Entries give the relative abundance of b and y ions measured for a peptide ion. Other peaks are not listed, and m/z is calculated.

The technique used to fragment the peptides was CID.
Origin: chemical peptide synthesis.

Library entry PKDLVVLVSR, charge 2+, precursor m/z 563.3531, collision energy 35
175.119	28	y1
226.155	231	b2
262.151	104	y2
277.171	13	b5^2
287.190	2	y5^2
336.724	6	y6^2
341.182	317	b3
361.219	137	y3
383.247	4	b7^2
393.266	23	y7^2
450.779	5	y8^2
454.266	176	b4
474.303	261	y4
476.297	31	b9^2
514.827	334	y9^2
553.334	467	b5
573.372	628	y5
652.403	196	b6
672.440	485	y6
765.487	134	b7
785.524	619	y7
864.555	119	b8
900.551	999	y8
951.587	51	b9
1028.646	25	y9

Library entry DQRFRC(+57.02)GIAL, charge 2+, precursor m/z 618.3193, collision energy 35
203.139	17	y2
244.093	6	b2
316.223	3	y3
345.192	1	y6^2
352.185	10	b5^2
373.245	6	y4
400.194	14	b3
418.726	10	y7^2
432.201	15	b6^2
460.711	19	b7^2
496.777	37	y8^2
517.253	25	b8^2
533.275	11	y5
547.262	8	b4
552.772	564	b9^2
560.806	999	y9^2
689.376	24	y6
703.363	13	b5
836.445	73	y7
863.394	2	b6
920.416	2	b7
992.546	7	y8
1033.500	1	b8
1104.537	2	b9
1120.604	1	y9

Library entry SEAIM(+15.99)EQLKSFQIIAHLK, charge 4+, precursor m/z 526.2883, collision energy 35
156.769	1	y4^3
199.132	6	y3^2
217.082	75	b2
260.197	3	y2
288.119	24	b3
291.192	5	y5^2
323.868	1	y8^3
347.734	7	y6^2
395.577	1	y10^3
397.256	6	y3
401.203	8	b4
433.271	2	y11^3
468.293	32	y4
475.957	6	y12^3
485.298	3	y8^2
518.972	8	y13^3
548.238	7	b5
567.279	1	b10^2
567.983	87	y14^3
581.377	38	y5
592.861	7	y10^2
605.678	140	y15^3
614.985	7	b16^3
629.357	999	y16^3
640.813	7	b11^2
649.403	14	y11^2
672.371	15	y17^3
677.281	3	b6
694.461	26	y6
704.842	33	b12^2
713.432	4	y12^2
761.385	13	b13^2
777.954	15	y13^2
805.340	2	b7
822.520	4	y7
851.471	15	y14^2
853.445	1	b15^2
918.424	3	b8
921.975	1	b16^2
943.532	1	y16^2
969.588	1	y8
978.517	1	b17^2
1046.519	1	b9
1056.620	1	y9
1133.551	1	b10
1280.619	1	b11

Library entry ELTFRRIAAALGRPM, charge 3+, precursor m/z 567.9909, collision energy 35
202.110	6	y3^2
243.134	103	b2
247.111	359	y2
287.163	61	y5^2
324.179	26	b5^2
344.182	22	b3
358.200	194	y7^2
393.718	155	y8^2
402.230	335	b6^2
403.212	70	y3
450.260	226	y9^2
458.772	91	b7^2
460.234	580	y4
491.250	49	b4
494.290	260	b8^2
528.311	332	y10^2
529.809	152	b9^2
573.318	302	y5
606.361	72	y11^2
621.870	157	b11^2
644.355	541	y6
647.351	94	b5
650.380	999	b12^2
715.392	499	y7
728.431	302	b13^2
730.419	135	y13^2
786.429	431	y8
803.452	24	b6
899.513	215	y9
916.536	8	b7
987.573	22	b8
1055.614	6	y10
1058.611	3	b9
1242.732	2	b11
1299.753	14	b12

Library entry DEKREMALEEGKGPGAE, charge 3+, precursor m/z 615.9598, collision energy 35
187.090	8	b3^2
219.098	36	y2
245.077	85	b2
265.140	8	b4^2
276.119	18	y3
308.158	17	y7^2
329.661	28	b5^2
373.172	232	y4
395.182	81	b6^2
430.193	564	y5
437.201	28	y9^2
487.242	335	b8^2
493.743	54	y10^2
529.262	232	y11^2
529.273	232	b4
551.763	365	b9^2
558.288	350	y6
594.782	118	y12^2
615.310	1	y7
616.285	1	b10^2
644.796	86	b11^2
658.315	92	b5
659.303	44	y13^2
708.843	262	b12^2
737.354	142	y14^2
744.352	999	y8
785.880	46	b14^2
789.356	124	b6
801.401	294	y15^2
814.391	181	b15^2
849.909	829	b16^2
860.393	267	b7
873.395	669	y9
973.477	214	b8
986.479	172	y10
1057.516	41	y11
1102.520	90	b9
1188.557	6	y12
1231.562	23	b10
1288.584	12	b11
1317.599	1	y13
1473.700	1	y14

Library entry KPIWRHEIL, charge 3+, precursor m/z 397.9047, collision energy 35
132.102	147	y1
170.123	2	b3^2
226.155	5	b2
245.186	38	y2
256.147	4	y4^2
263.163	3	b4^2
334.198	4	y5^2
339.239	346	b3
341.213	31	b5^2
374.229	21	y3
409.743	62	b6^2
427.238	4	y6^2
474.264	167	b7^2
483.780	30	y7^2
511.287	8	y4
525.318	2	b4
530.806	669	b8^2
532.306	999	y8^2
667.389	3	y5
681.419	5	b5
853.468	11	y6
947.521	1	b7
966.552	1	y7

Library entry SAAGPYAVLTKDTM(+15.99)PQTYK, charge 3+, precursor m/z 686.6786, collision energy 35
230.114	29	b3
270.145	4	y4^2
287.135	31	b4
310.176	5	y2
318.671	3	y5^2
384.188	3	b5
392.189	13	y6^2
411.224	9	y3
442.713	10	y7^2
500.226	4	y8^2
530.295	11	b11^2
539.282	6	y4
547.251	9	b6
564.274	42	y9^2
587.809	14	b12^2
614.798	40	y10^2
618.288	20	b7
636.335	72	y5
638.333	37	b13^2
671.340	142	y11^2
711.850	31	b14^2
717.357	12	b8
720.874	136	y12^2
756.392	78	y13^2
760.377	7	b15^2
783.371	28	y6
824.406	19	b16^2
830.441	22	b9
874.930	13	b17^2
884.418	22	y7
886.450	587	y15^2
914.961	999	y16^2
931.488	15	b10
956.461	25	b18^2
985.998	11	y18^2
999.445	19	y8
1059.583	2	b11
1127.540	4	y9
1174.610	5	b12
1228.588	1	y10
1275.658	1	b13
1341.672	1	y11

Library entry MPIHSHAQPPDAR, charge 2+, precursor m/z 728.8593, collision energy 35
229.101	20	b2
246.156	491	y2
342.177	43	y6^2
342.185	43	b3
361.183	42	y3
446.225	36	y8^2
458.236	30	y4
479.243	141	b4
489.741	29	y9^2
500.245	1	b9^2
555.289	999	y5
558.271	801	y10^2
566.276	100	b5
606.285	6	b11^2
614.813	255	y11^2
641.803	19	b12^2
663.339	218	y12^2
683.347	255	y6
703.334	117	b6
754.384	283	y7
774.372	168	b7
891.443	346	y8
902.430	999	b8
978.475	564	y9
999.483	36	b9
1096.536	5	b10
1115.534	230	y10
1211.563	991	b11
1228.618	51	y11
1282.600	46	b12
1325.671	4	y12

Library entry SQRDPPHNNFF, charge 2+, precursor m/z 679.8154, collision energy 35
216.098	5	b2
313.155	15	y2
341.169	5	b6^2
372.199	31	b3
388.180	2	y6^2
409.699	19	b7^2
427.198	10	y3
466.720	44	b8^2
487.226	999	b4
494.220	8	y8^2
523.742	176	b9^2
541.241	26	y4
572.270	13	y9^2
584.279	34	b5
597.276	394	b10^2
636.299	46	y10^2
775.352	28	y6
818.390	76	b7
872.405	692	y7
932.433	42	b8
987.432	19	y8
1046.476	7	b9
1143.533	13	y9
1193.545	5	b10

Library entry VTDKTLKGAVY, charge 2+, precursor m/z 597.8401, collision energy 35
182.081	17	y1
201.123	9	b2
269.155	1	y5^2
281.150	10	y2
316.150	2	b3
352.187	1	y3
376.221	1	y7^2
393.740	1	b7^2
409.208	2	y4
422.250	3	b8^2
440.269	13	y8^2
444.245	11	b4
457.769	4	b9^2
497.782	979	y9^2
507.303	999	b10^2
537.303	43	y5
545.293	7	b5
548.306	19	y10^2
650.387	11	y6
658.377	63	b6
751.435	25	y7
786.472	14	b7
843.493	1	b8
879.530	6	y8
914.531	23	b9
994.557	7	y9
1013.599	12	b10
1095.604	1	y10

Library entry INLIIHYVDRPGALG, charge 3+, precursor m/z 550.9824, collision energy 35
189.123	9	y2
228.134	189	b2
260.160	2	y3
285.672	2	y6^2
317.182	2	y4
341.218	101	b3
343.185	3	y7^2
352.726	12	b6^2
414.235	37	y5
434.258	15	b7^2
454.302	36	b4
474.251	17	y9^2
483.792	22	b8^2
541.306	25	b9^2
542.780	72	y10^2
567.386	7	b5
570.336	24	y6
599.322	382	y11^2
619.356	31	b10^2
655.864	377	y12^2
685.363	84	y7
696.393	7	b12^2
704.445	14	b6
712.406	999	y13^2
731.912	192	b13^2
769.428	724	y14^2
784.431	41	y8
788.454	145	b14^2
867.509	4	b7
947.495	52	y9
966.577	1	b8
1081.604	2	b9
1084.553	9	y10
1197.637	2	y11
1237.705	1	b10
1310.722	1	y12